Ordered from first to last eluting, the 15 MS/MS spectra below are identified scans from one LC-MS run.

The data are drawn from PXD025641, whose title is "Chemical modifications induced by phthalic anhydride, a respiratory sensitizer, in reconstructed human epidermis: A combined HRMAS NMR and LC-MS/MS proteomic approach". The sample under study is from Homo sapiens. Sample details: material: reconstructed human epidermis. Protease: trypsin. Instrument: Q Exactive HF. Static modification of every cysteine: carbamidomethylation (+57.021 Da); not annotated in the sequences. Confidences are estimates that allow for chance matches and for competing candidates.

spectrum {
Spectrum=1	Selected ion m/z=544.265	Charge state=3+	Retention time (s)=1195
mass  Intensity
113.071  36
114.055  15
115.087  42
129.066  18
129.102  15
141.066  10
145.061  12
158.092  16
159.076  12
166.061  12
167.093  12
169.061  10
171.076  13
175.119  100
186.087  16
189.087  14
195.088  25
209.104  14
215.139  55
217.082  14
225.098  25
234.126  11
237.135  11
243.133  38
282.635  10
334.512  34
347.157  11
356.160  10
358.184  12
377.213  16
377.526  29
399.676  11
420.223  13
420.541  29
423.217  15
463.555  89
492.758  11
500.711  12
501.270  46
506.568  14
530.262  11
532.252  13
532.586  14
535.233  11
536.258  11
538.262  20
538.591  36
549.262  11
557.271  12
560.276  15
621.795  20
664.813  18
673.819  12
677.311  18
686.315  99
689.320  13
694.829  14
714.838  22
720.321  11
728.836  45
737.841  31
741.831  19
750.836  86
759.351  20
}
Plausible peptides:
1. LEEEERREQQER, 0.99
Backbone bonds with an ion: 8 of 11 | Organism: Homo sapiens
Annotation: 158.092: y1-NH3, 175.119: y1, 215.139: a2, 243.133: b2, 420.541: y9+++, 423.217: y6++, 463.555: y10+++, 501.270: y7++, 506.568: y11+++, 536.258: b8++, 538.262: precursor-H2O+++, 538.591: precursor-NH3+++, 557.271: y8-NH3++, 560.276: y4, 621.795: y9-NH3++, 686.315: y10-NH3++, 689.320: y5, 694.829: y10++, 720.321: b11-NH3++, 728.836: b11++, 750.836: y11-NH3++, 759.351: y11++

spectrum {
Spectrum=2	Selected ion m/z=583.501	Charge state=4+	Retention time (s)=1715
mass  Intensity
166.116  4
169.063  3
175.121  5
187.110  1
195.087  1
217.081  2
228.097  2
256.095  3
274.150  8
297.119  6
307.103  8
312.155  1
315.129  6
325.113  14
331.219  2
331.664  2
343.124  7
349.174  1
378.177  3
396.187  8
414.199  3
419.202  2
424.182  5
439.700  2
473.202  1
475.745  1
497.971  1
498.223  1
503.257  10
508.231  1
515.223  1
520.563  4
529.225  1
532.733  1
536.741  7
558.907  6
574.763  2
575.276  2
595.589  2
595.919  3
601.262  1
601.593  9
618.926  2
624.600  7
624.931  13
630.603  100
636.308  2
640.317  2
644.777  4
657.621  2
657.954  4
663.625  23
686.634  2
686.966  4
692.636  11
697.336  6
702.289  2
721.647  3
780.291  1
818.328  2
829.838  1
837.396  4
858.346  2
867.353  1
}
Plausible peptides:
1. [Gln->pyro-Glu]-QGSSVSQDRDSEGHSEDSERR, 0.99
Backbone bonds with an ion: 18 of 20 | Organism: Homo sapiens
Annotation: 166.116: y2++, 169.063: b2, 175.121: y1, 195.087: GH internal, 217.081: SE internal, 228.097: a3, 256.095: b3, 274.150: y4++, 315.129: a4, 325.113: b4-H2O, 331.219: y2, 331.664: y5++, 343.124: b4, 396.187: y6++, 424.182: b5-H2O, 439.700: y7++, 508.231: y8++, 515.223: QDRD internal, 520.563: y13+++, 529.225: b6, 536.741: y9++, 558.907: y14+++, 601.262: y10++, 601.593: y15+++, 630.603: y16+++, 644.777: y11++, 663.625: y17+++, 692.636: y18+++, 702.289: y12++, 721.647: y19+++

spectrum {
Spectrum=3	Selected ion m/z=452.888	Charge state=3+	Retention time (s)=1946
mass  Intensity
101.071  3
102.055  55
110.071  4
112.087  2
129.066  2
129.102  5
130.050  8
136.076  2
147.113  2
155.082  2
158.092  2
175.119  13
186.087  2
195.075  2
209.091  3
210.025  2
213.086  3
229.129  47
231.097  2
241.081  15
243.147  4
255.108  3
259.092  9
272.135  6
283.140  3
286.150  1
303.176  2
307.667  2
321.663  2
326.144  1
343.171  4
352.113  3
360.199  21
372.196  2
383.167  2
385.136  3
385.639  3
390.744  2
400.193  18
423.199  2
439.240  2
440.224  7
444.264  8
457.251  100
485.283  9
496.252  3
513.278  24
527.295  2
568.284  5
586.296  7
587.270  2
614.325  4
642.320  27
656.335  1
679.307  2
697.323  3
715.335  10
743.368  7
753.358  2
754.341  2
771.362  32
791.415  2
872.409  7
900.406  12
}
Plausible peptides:
1. DRQLEEEPGQR, 0.99
Backbone bonds with an ion: 9 of 10 | Organism: Homo sapiens
Annotation: 101.071: imm. Q, 102.055: imm. E, 112.087: imm. R-NH3, 155.082: PG internal, 158.092: y1-NH3, 175.119: y1, 186.087: GQ internal, 229.129: y4++, 231.097: EE-CO internal, 241.081: EE-H2O internal, 255.108: b2-NH3, 259.092: EE internal, 272.135: b2, 283.140: PGQ internal, 286.150: y2-NH3, 303.176: y2, 321.663: b5++, 343.171: y3-NH3, 360.199: y3, 372.196: a3, 383.167: b3-NH3, 400.193: b3, 439.240: y4-H2O, 440.224: y4-NH3, 457.251: y4, 485.283: a4, 496.252: b4-NH3, 513.278: b4, 527.295: RQLE internal, 568.284: y5-H2O, 586.296: y5, 614.325: a5, 642.320: b5, 697.323: y6-H2O, 715.335: y6, 743.368: a6, 753.358: b6-H2O, 754.341: b6-NH3, 771.362: b6, 872.409: a7, 900.406: b7

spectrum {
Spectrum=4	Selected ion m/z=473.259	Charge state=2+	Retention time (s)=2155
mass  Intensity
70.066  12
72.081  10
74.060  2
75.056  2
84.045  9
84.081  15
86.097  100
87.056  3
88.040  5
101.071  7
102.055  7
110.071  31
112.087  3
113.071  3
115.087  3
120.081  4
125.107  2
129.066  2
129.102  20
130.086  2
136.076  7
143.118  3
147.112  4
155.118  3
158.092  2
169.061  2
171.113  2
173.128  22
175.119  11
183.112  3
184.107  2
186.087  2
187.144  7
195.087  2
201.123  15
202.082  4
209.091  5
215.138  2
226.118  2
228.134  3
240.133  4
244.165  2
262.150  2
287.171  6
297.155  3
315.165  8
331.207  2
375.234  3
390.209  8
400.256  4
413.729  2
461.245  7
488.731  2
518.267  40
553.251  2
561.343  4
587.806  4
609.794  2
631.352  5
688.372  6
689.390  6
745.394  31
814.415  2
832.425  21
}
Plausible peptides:
1. SLNLAWNK, 0.90
Backbone bonds with an ion: 4 of 7 | Organism: Homo sapiens
Annotation: 84.081: imm. K-NH3, 86.097: imm. L/I, 87.056: imm. N, 129.102: y1-H2O, 130.086: y1-NH3, 147.112: y1, 173.128: a2, 183.112: b2-H2O, 201.123: b2, 228.134: LN internal, 287.171: a3, 297.155: b3-H2O, 315.165: b3, 518.267: y4, 631.352: y5, 745.394: y6

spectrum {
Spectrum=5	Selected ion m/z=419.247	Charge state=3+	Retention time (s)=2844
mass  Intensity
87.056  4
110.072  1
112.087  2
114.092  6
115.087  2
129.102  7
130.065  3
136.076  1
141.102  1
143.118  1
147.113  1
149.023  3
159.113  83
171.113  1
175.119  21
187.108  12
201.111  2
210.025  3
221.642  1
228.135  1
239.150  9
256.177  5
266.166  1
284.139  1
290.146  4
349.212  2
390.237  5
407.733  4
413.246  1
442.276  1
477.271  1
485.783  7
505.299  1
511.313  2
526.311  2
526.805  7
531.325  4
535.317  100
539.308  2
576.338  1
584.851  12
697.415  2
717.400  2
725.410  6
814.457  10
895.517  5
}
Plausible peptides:
1. SVVRPWIKDR, 0.99
Backbone bonds with an ion: 8 of 9 | Organism: Homo sapiens
Annotation: 112.087: imm. R-NH3, 159.113: a2, 175.119: y1, 187.108: b2, 201.111: y3-NH3++, 221.642: b4++, 256.177: VR internal, 266.166: y4++, 284.139: PW internal, 290.146: y2, 390.237: y9+++, 407.733: y6++, 413.246: precursor-H2O+++, 442.276: b4, 477.271: y7-NH3++, 485.783: y7++, 526.311: y8-H2O++, 526.805: y8-NH3++, 531.325: y4, 535.317: y8++, 539.308: VRPW internal, 576.338: y9-NH3++, 584.851: y9++, 697.415: a6, 717.400: y5, 725.410: b6, 814.457: y6

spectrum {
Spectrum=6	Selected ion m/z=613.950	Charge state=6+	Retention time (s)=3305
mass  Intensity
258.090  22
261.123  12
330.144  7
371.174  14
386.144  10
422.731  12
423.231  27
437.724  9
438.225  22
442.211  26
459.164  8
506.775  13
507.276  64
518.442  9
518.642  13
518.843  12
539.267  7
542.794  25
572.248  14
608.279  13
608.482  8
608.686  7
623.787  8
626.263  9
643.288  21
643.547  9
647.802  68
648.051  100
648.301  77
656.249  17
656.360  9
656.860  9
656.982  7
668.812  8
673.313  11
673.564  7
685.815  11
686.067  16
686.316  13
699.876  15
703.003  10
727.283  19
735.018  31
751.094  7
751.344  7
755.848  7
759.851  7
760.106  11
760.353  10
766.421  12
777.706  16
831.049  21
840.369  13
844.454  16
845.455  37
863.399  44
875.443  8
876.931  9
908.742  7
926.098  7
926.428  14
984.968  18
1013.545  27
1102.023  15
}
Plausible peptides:
1. SNPCLAPYSTPCGAPHSEGCHSSSQRPEVQKPR, 0.90
Backbone bonds with an ion: 12 of 32 | Organism: Homo sapiens
Annotation: 371.174: PCL internal, 442.211: PCLA internal, 459.164: b4, 539.267: PCLAP internal, 572.248: b5, 626.263: b6-NH3, 643.288: b6, 656.360: y11++, 656.860: y11++ isotope, 656.982: y17+++, 699.876: y12++, 735.018: y19+++, 777.706: y21+++, 831.049: y22+++, 863.399: y23+++, 876.931: y15++, 926.098: y25+++, 926.428: y25+++ isotope, 984.968: y17++, 1102.023: y19++

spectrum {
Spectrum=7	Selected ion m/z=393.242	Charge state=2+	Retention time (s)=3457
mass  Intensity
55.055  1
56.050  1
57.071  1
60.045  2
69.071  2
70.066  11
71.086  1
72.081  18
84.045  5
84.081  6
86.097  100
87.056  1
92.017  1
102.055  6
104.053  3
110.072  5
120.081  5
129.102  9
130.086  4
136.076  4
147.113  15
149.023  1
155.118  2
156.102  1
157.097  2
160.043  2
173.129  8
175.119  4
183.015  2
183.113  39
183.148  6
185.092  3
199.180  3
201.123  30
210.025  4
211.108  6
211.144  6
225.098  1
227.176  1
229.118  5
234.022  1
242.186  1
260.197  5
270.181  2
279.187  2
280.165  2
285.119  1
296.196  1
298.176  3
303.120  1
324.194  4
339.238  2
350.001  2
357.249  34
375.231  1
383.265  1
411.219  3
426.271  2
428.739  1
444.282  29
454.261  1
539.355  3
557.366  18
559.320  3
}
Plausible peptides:
1. EVLSPLK, 0.99
Backbone bonds with an ion: 5 of 6 | Organism: Homo sapiens
Annotation: 60.045: imm. S, 70.066: imm. P, 72.081: imm. V, 84.045: imm. E-H2O, 84.081: imm. K-NH3, 86.097: imm. L/I, 102.055: a1, 129.102: y1-H2O, 130.086: y1-NH3, 147.113: y1, 157.097: SP-CO internal, 183.148: PL-CO internal, 185.092: SP internal, 201.123: a2, 211.108: b2-H2O, 211.144: PL internal, 229.118: b2, 242.186: y2-H2O, 260.197: y2, 270.181: y5-H2O++, 279.187: y5++, 280.165: LSP-H2O internal, 298.176: LSP internal, 324.194: b3-H2O, 339.238: y3-H2O, 357.249: y3, 411.219: b4-H2O, 426.271: y4-H2O, 444.282: y4, 539.355: y5-H2O, 557.366: y5

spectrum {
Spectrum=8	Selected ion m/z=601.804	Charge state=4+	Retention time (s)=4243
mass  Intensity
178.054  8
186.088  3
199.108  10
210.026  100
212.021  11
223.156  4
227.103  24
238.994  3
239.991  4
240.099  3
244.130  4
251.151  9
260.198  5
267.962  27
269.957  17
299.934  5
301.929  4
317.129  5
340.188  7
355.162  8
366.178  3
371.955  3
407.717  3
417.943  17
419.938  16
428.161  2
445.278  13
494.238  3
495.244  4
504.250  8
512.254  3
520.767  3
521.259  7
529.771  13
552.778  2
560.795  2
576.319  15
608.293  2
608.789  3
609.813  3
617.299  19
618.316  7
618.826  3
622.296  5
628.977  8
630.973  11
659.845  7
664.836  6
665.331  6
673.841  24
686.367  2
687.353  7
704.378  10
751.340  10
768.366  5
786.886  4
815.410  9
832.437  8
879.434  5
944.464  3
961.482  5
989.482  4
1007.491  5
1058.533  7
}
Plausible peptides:
1. HLDQQEKQPELPEQQMGQLK, 0.99
Backbone bonds with an ion: 16 of 19 | Organism: Homo sapiens
Annotation: 186.088: GQ internal, 199.108: PE-CO internal, 223.156: a2, 227.103: PE internal, 251.151: b2, 260.198: y2, 317.129: QMG internal, 340.188: PEL internal, 355.162: QPE internal, 366.178: b3, 445.278: y4, 494.238: b4, 495.244: b8-H2O++, 504.250: b8++, 520.767: y9-H2O++, 521.259: y9-NH3++, 529.771: y9++, 552.778: b9++, 576.319: y5, 608.293: b10-H2O++, 608.789: b10-NH3++, 617.299: b10++, 622.296: b5, 664.836: b11-H2O++, 665.331: b11-NH3++, 673.841: b11++, 687.353: y6-NH3, 704.378: y6, 751.340: b6, 786.886: b13++, 815.410: y7-NH3, 832.437: y7, 879.434: b7, 961.482: y8, 989.482: b8-H2O, 1007.491: b8, 1058.533: y9

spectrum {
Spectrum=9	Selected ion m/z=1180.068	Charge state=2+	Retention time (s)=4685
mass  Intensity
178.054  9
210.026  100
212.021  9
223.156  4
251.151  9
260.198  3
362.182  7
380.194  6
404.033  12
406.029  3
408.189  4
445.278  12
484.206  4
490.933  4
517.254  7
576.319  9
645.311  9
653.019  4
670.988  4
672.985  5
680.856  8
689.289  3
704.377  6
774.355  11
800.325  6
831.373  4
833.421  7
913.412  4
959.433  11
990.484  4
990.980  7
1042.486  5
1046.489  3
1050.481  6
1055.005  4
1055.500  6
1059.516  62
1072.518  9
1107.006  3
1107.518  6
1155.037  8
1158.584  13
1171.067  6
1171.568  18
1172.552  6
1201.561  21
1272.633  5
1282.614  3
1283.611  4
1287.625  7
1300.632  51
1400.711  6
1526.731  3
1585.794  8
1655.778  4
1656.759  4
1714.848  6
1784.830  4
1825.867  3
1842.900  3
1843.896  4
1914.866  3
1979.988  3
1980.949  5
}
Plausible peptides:
1. HLEHQEGQLEVPEEQMGQLK, 0.99
Backbone bonds with an ion: 15 of 19 | Organism: Homo sapiens
Annotation: 223.156: a2, 251.151: b2, 260.198: y2, 362.182: b3-H2O, 380.194: b3, 445.278: y4, 484.206: PEEQ internal, 517.254: b4, 576.319: y5, 645.311: b5, 704.377: y6, 774.355: b6, 831.373: b7, 833.421: y7, 959.433: b8, 990.484: y17++, 990.980: y17++ isotope, 1042.486: y9-NH3, 1046.489: y18-NH3++, 1050.481: b18++, 1055.005: y18++, 1055.500: b9-NH3, 1059.516: y9, 1072.518: b9, 1158.584: y10, 1171.067: precursor-H2O++, 1171.568: precursor-NH3++, 1201.561: b10, 1272.633: a11, 1282.614: b11-H2O, 1283.611: b11-NH3, 1287.625: y11, 1300.632: b11, 1400.711: y12, 1526.731: b13, 1585.794: y14, 1655.778: b14, 1714.848: y15, 1825.867: y16-NH3, 1842.900: y16, 1843.896: y16 isotope, 1914.866: b16

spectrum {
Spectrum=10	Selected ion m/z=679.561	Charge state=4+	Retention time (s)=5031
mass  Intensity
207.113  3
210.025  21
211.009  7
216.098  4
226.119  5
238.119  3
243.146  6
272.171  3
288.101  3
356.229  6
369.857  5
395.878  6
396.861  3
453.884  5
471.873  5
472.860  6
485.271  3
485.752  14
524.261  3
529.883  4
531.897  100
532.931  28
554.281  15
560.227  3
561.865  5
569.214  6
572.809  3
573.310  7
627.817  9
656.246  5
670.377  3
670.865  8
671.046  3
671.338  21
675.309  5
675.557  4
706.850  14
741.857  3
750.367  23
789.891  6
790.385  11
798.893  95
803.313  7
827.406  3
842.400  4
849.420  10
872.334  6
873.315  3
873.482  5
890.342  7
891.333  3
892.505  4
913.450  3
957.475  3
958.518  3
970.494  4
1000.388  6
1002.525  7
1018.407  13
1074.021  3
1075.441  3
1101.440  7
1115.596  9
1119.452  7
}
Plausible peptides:
1. [Acetyl]-MNSGHSFSQTPSASFHGAGGGWGRPR, 0.99
Backbone bonds with an ion: 14 of 25 | Organism: Homo sapiens
Annotation: 216.098: SQ internal, 272.171: y2, 288.101: b2, 369.857: y11+++, 485.752: y10++, 532.931: y16+++, 554.281: y11++, 560.227: b10++, 569.214: b5, 627.817: y12++, 656.246: b6, 671.338: y13++, 675.309: precursor-NH3++++, 675.557: precursor-NH3++++ isotope, 706.850: y14++, 741.857: y15-NH3++, 750.367: y15++, 789.891: y16-H2O++, 790.385: y16-NH3++, 798.893: y16++, 803.313: b7, 849.420: y17++, 872.334: b8-H2O, 873.315: b8-NH3, 890.342: b8, 913.450: y18++, 970.494: y10, 1000.388: b9-H2O, 1018.407: b9, 1074.021: y21++, 1101.440: b10-H2O, 1119.452: b10

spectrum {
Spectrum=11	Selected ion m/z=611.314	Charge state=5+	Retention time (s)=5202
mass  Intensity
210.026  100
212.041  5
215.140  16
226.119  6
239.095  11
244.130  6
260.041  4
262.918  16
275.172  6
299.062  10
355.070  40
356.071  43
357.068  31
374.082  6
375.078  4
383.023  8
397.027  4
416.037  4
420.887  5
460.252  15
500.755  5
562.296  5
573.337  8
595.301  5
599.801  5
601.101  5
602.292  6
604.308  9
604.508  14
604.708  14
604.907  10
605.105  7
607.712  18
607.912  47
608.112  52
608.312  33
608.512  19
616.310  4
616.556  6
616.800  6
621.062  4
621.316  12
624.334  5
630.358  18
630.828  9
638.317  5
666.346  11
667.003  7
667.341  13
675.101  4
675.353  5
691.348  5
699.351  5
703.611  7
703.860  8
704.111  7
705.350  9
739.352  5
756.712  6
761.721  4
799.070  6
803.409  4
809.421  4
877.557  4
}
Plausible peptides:
1. ELDKGVQGLNHGMDKVAHEINHGIGQAGK, 0.90
Backbone bonds with an ion: 10 of 28 | Organism: Homo sapiens
Annotation: 215.140: a2, 275.172: y3, 420.887: y12+++, 460.252: y5, 562.296: y11++, 573.337: y6, 607.712: precursor-H2O^5, 607.912: precursor-NH3^5, 608.112: precursor-NH3^5 isotope, 608.312: precursor-NH3^5 2nd isotope, 608.512: precursor-NH3^5 3rd isotope, 616.310: b12-NH3++, 621.316: y18+++, 624.334: b6-H2O, 630.358: y7, 630.828: y12++, 666.346: y13++, 667.003: y19+++, 667.341: y19+++ isotope, 761.721: y22+++, 809.421: b8-H2O

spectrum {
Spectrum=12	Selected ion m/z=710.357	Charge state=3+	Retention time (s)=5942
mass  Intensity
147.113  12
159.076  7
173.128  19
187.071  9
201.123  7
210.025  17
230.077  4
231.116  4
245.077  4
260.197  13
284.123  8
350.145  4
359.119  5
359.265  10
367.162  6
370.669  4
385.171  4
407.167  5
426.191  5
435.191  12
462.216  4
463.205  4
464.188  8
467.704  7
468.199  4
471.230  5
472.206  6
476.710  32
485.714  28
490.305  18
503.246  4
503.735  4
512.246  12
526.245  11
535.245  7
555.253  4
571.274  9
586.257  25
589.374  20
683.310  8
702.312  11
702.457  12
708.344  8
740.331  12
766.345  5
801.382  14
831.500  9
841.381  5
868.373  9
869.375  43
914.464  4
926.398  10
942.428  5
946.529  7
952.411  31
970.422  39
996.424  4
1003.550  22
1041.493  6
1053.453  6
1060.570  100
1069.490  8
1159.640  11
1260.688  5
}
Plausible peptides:
1. GEQRDPGETVGGDEIVMVIK, 0.99
Backbone bonds with an ion: 17 of 19 | Organism: Homo sapiens
Annotation: 147.113: y1, 159.076: a2, 173.128: TV-CO internal, 187.071: b2, 201.123: TV internal, 230.077: GGD internal, 231.116: VM internal, 245.077: DE internal, 260.197: y2, 284.123: PGE internal, 359.119: GGDE internal, 359.265: y3, 370.669: b7++, 385.171: PGET internal, 435.191: b8++, 471.230: b4, 476.710: b9-H2O++, 485.714: b9++, 490.305: y4, 526.245: b10-H2O++, 535.245: b10++, 586.257: b5, 589.374: y5, 683.310: b6, 702.457: y6, 740.331: b7, 831.500: y7, 841.381: a8, 869.375: b8, 942.428: a9, 946.529: y8, 952.411: b9-H2O, 970.422: b9, 1003.550: y9, 1041.493: a10, 1060.570: y10, 1069.490: b10, 1159.640: y11, 1260.688: y12

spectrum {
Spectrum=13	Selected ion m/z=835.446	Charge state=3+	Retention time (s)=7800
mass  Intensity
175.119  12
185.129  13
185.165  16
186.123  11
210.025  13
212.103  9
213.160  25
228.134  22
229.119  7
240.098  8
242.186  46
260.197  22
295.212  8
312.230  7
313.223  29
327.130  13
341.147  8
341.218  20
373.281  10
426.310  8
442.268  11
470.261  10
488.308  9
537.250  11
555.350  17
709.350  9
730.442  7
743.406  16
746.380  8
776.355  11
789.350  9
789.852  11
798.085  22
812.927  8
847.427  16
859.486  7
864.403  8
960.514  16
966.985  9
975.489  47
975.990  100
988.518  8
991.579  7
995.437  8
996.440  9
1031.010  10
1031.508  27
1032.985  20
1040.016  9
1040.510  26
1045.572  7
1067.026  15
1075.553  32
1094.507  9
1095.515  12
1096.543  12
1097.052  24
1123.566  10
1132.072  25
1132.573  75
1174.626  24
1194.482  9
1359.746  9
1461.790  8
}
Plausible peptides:
1. LKAIEPNDYTGKVSEEIEDIIK, 0.99
Backbone bonds with an ion: 13 of 21 | Organism: Homo sapiens
Annotation: 242.186: b2, 260.197: y2, 295.212: b3-H2O, 313.223: b3, 327.130: PND internal, 341.147: EPN internal, 373.281: y3, 426.310: b4, 442.268: KAIE internal, 488.308: y4, 555.350: b5, 730.442: y6, 859.486: y7, 966.985: y17-NH3++, 975.489: y17++, 975.990: y17++ isotope, 988.518: y8, 1031.010: y18-H2O++, 1040.016: y18++, 1075.553: y9, 1096.543: y19++, 1097.052: y19++ isotope, 1123.566: y20-NH3++, 1132.072: y20++, 1174.626: y10, 1359.746: y12

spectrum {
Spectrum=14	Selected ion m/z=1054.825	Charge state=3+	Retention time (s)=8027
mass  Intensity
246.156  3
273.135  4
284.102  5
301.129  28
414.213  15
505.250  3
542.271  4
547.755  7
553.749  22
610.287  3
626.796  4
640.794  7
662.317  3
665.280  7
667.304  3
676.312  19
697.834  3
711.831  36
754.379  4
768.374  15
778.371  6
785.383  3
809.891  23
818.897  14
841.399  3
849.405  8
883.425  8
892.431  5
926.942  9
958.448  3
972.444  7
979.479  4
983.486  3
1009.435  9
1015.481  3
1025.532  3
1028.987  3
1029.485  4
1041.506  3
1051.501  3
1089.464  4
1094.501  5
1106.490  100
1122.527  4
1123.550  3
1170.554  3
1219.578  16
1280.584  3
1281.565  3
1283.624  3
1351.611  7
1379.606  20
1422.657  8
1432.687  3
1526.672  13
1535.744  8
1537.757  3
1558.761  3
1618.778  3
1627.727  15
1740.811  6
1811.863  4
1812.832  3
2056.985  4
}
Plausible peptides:
1. YHIQGSVGHDWAALTFCLPCALCQMAR, 0.99
Backbone bonds with an ion: 19 of 26 | Organism: Homo sapiens
Annotation: 246.156: y2, 273.135: a2, 301.129: b2, 414.213: b3, 505.250: y4, 542.271: b4, 547.755: b10++, 553.749: y9++, 610.287: y10++, 640.794: b11++, 665.280: y5, 667.304: b12-H2O++, 676.312: b12++, 711.831: b13++, 768.374: b14++, 778.371: y6, 809.891: b15-H2O++, 818.897: b15++, 849.405: y7, 883.425: b16-H2O++, 892.431: b16++, 972.444: b17++, 979.479: b9, 1009.435: y8, 1028.987: b18++, 1029.485: b18++ isotope, 1089.464: y9-NH3, 1094.501: b10, 1106.490: y9, 1219.578: y10, 1280.584: b11, 1351.611: b12, 1379.606: y11, 1422.657: b13, 1526.672: y12, 1535.744: b14, 1618.778: b15-H2O, 1627.727: y13, 1740.811: y14, 2056.985: b18

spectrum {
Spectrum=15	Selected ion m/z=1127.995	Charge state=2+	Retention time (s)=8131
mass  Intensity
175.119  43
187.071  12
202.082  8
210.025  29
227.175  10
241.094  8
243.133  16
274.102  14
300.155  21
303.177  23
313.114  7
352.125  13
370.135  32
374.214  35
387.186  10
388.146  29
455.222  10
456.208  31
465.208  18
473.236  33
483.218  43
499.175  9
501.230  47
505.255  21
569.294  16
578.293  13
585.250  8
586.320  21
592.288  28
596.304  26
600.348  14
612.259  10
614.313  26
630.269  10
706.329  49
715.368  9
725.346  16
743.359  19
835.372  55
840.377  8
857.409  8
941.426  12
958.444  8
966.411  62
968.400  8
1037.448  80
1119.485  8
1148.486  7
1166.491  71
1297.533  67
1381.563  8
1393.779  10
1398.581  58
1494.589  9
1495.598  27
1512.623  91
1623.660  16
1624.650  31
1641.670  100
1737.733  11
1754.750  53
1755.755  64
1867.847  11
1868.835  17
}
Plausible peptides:
1. GGSGELLENTMEAMENSMAQR, 0.99
Backbone bonds with an ion: 17 of 20 | Organism: Homo sapiens
Annotation: 175.119: y1, 187.071: GE internal, 202.082: b3, 227.175: LL internal, 241.094: b4-H2O, 243.133: EL internal, 274.102: SGE internal, 300.155: GEL internal, 303.177: y2, 370.135: b5-H2O, 374.214: y3, 387.186: SGEL internal, 388.146: b5, 473.236: a6, 483.218: b6-H2O, 501.230: b6, 505.255: y4, 586.320: a7, 592.288: y5, 596.304: b7-H2O, 614.313: b7, 706.329: y6, 725.346: b8-H2O, 743.359: b8, 835.372: y7, 840.377: b9-NH3, 941.426: b10-NH3, 958.444: b10, 966.411: y8, 1037.448: y9, 1119.485: precursor-NH3++, 1148.486: y10-H2O, 1166.491: y10, 1297.533: y11, 1381.563: y12-NH3, 1398.581: y12, 1495.598: y13-NH3, 1512.623: y13, 1623.660: y14-H2O, 1624.650: y14-NH3, 1641.670: y14, 1737.733: y15-NH3, 1754.750: y15, 1755.755: y15 isotope, 1867.847: y16, 1868.835: y16 isotope